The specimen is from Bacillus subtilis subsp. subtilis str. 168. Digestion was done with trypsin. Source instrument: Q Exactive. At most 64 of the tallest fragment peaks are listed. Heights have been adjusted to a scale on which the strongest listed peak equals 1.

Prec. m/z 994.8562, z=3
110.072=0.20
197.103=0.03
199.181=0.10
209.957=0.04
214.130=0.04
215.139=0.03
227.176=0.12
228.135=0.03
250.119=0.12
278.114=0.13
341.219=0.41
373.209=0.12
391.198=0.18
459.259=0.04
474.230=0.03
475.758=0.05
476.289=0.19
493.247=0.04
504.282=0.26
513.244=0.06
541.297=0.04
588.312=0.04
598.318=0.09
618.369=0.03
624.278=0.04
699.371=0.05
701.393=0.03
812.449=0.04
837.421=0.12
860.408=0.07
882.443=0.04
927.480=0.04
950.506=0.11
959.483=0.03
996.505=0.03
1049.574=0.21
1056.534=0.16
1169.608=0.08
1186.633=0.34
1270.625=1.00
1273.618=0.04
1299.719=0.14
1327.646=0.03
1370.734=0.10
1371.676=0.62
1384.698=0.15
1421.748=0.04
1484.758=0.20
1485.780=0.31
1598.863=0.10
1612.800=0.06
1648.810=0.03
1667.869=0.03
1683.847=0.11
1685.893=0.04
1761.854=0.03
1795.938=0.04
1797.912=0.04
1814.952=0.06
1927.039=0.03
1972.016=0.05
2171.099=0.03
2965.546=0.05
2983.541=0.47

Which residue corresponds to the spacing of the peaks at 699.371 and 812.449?
The residue mass of leucine or isoleucine (L/I) is 113.084, which matches the gap of 113.078.

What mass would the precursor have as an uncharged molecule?
First m/z − 1.00728, then × 3: 2981.547 Da.

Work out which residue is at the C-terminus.
Residue: lysine (K).

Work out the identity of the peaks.
373.21 [y(3)+ +PEK], 541.30 [y(5)+ +PA], 598.32 [y(6)+ +G], 699.37 [y(7)+ +T], 812.45 [y(8)+ +L], 927.48 [y(9)+ +D], 1169.61 [y(11)+ +LE], 1384.70 [y(13)+ +SQ], 1612.80 [y(15)+ +DI], 1683.85 [y(16)+ +A], 214.13 [b(2)+ +GR], 513.24 [b(5)+ +PSD], 837.42 [b(8)+ +NPL], 950.51 [b(9)+ +I], 475.76 [b(9)++], 1049.57 [b(10)+ +V], 1186.63 [b(11)+ +H], 1299.72 [b(12)+ +I], 1485.78 [b(14)+ +AD], 1598.86 [b(15)+ +I], 1685.89 [b(16)+ +S], 1927.04 [b(18)+ +QL], 2171.10 [b(20)+ +ED], 197.10 [b(2)-NH3+], 1795.94 [b(17)-H2O+], 110.07 [imm(H)]

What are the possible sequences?
GRPSDNPLIVHIADISQLEDLTGPAPEK
Match probability: 99%

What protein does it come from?
Threonylcarbamoyl-AMP synthase (ywlC, P39153), residues 62 to 89.

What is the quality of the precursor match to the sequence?
Error +0.3 ppm vs. calculated m/z 994.8559.